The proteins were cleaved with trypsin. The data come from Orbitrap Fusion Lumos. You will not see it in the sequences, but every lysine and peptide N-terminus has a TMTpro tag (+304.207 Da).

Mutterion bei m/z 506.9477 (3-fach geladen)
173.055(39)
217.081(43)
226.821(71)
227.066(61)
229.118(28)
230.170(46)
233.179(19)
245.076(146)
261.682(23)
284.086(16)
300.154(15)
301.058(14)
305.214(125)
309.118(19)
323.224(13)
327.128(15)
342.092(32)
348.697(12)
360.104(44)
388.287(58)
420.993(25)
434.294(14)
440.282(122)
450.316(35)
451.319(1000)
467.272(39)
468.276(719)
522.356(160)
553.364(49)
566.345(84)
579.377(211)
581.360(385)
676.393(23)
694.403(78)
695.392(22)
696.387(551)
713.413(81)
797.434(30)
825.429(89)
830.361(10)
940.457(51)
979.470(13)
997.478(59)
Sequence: YIDEDGAK
Confidence: 99%
Elemental formula: C55[13C]14H109N11[15N]4O22
Calculated mass: 1517.8223 Da
Precursor error: -0.7 ppm
Matched intensity: 87%
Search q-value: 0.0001
Precursor neutral mass: 1517.821 Da
Stretches of unproven order: none
Marked peaks:
173.055(39) "int DG"
217.081(43) "int DE-CO"
226.821(71) "?"
227.066(61) "int DE-H2O"
229.118(28) "int ID"
230.170(46) "?"
233.179(19) "?"
245.076(146) "int DE"
261.682(23) "y2++"
284.086(16) "?"
300.154(15) "?"
301.058(14) "?"
305.214(125) "intact tag"
309.118(19) "?"
323.224(13) "?"
327.128(15) "?"
342.092(32) "int DED-H2O"
348.697(12) "?"
360.104(44) "int DED"
388.287(58) "?"
420.993(25) "?"
434.294(14) "y1-NH3"
440.282(122) "a1"
450.316(35) "?"
451.319(1000) "y1"
467.272(39) "?"
468.276(719) "b1"
522.356(160) "y2"
553.364(49) "a2"
566.345(84) "?"
579.377(211) "y3"
581.360(385) "b2"
676.393(23) "y4-H2O"
694.403(78) "y4"
695.392(22) "?"
696.387(551) "b3"
713.413(81) "?"
797.434(30) "a4"
825.429(89) "b4"
830.361(10) "?"
940.457(51) "b5"
979.470(13) "b6-H2O"
997.478(59) "b6"